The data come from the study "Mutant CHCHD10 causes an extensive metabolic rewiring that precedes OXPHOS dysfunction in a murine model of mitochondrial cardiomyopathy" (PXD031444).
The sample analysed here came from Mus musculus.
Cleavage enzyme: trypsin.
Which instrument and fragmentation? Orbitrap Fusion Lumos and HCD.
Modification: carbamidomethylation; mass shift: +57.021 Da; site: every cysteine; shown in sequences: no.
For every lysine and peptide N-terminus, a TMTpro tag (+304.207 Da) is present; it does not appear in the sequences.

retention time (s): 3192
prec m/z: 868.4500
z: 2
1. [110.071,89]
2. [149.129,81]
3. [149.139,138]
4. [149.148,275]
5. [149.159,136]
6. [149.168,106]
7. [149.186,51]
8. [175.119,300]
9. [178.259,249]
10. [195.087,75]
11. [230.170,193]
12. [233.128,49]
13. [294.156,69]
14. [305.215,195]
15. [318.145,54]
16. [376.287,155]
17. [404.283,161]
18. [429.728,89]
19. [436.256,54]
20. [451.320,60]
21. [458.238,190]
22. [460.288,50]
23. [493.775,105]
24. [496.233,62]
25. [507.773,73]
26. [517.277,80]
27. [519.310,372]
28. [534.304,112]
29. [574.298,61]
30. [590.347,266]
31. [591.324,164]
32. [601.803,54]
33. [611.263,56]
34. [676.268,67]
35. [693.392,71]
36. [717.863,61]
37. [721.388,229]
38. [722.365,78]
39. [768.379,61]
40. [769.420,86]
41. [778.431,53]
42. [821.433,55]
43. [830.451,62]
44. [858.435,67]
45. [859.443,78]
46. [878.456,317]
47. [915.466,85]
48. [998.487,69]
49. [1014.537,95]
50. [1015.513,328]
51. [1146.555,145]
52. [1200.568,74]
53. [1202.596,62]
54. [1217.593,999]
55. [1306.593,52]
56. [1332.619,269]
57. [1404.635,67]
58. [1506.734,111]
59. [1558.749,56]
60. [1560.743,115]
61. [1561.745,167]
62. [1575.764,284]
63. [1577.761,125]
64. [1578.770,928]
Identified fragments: 175.119 is y1 +R, 534.304 is y4 +PYV, 591.324 is y5 +G, 722.365 is y6 +M, 821.433 is y7 +V, 878.456 is y8 +G, 1015.513 is y9 +H, 1146.555 is y10 +M, 1217.593 is y11 +A, 1332.619 is y12 +D, 404.283 is b1 +V, 519.310 is b2 +D, 590.347 is b3 +A, 721.388 is b4 +M, 915.466 is b6 +HG, 458.238 is b6^2, 1014.537 is b7 +V, 507.773 is b7^2, 1202.596 is b9 +MG, 601.803 is b9^2, 517.277 is y4-NH3, 574.298 is y5-NH3, 998.487 is y9-NH3, 1200.568 is y11-NH3, 376.287 is a1, 693.392 is a4, 859.443 is prec-H2O^2, 195.087 is HG internal, 294.156 is HGV internal, 318.145 is GPY internal, 110.071 is H immonium, 305.215 is whole tag
Leading candidate: VDAMHGVMGPYVR (almost certain)
Elemental formula: C70[13C]7H123N19[15N]2O20S2
Precursor mass error: -0.9 ppm
Bond coverage: 10 of 12
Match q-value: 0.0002
Protein: Phosphoglucomutase-like protein 5 (Pgm5, Q8BZF8)
Order not fixed by the main ion series: P10-V12